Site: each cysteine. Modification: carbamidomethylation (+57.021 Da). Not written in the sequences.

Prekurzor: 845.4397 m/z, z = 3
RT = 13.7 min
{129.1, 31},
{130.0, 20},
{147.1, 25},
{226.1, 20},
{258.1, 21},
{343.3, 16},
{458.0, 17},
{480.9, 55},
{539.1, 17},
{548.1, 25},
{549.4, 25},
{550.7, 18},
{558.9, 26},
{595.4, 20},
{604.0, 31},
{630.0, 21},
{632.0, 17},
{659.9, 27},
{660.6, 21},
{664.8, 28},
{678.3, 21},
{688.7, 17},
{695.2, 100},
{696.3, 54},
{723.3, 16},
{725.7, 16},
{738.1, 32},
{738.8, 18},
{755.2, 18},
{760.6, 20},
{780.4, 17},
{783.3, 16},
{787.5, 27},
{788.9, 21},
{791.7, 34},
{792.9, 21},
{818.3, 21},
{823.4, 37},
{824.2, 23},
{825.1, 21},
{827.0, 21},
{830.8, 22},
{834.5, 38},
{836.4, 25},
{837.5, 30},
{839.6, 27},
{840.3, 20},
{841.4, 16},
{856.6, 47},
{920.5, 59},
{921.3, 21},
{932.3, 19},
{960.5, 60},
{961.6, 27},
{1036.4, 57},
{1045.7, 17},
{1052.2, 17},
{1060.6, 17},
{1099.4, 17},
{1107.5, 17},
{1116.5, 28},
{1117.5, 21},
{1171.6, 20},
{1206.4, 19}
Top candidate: SYGRPISGQMEIVGVHKPQHGTR (highly likely)
Modifications: none | Elemental formula: C109H176N36O32S | Share of listed intensity explained: 49% | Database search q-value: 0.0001 | Protein: GH21273p (BEST:LD29996, Q9VNA3) | Location: 168-190 | Observed mass: 2533.297 Da | Stretches of unproven order: S1-R4, P5-G8, Q9-E11, P18-R23
Ions assigned: y2-H2O at 258.1, y10²⁺ at 558.9, b11²⁺ at 604.0, b12²⁺ at 660.6, y12²⁺ at 664.8, y6-NH3 at 678.3, y6 at 695.2, y6 iso1 at 696.3, b14²⁺ at 738.1, b22³⁺ or b15²⁺ at 787.5, b8 at 818.3, y7 at 823.4, y7 iso1 at 824.2, prec-H2O³⁺ at 839.6, b16²⁺ at 856.6, b17²⁺ at 920.5, y8 at 960.5, y8 iso1 at 961.6, y19²⁺ at 1036.4, y10-NH3 at 1099.4, y10 at 1116.5, y10 iso1 at 1117.5, b22-H2O²⁺ at 1171.6, b11 at 1206.4

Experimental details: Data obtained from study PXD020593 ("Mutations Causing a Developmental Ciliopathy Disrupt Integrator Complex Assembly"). Species listed for the study: Drosophila melanogaster and Homo sapiens. Experimental condition: strain: S2. Proteins were proteolysed with trypsin. MS instrument: Orbitrap Fusion. Expect fragment mass errors of up to 0.5 m/z.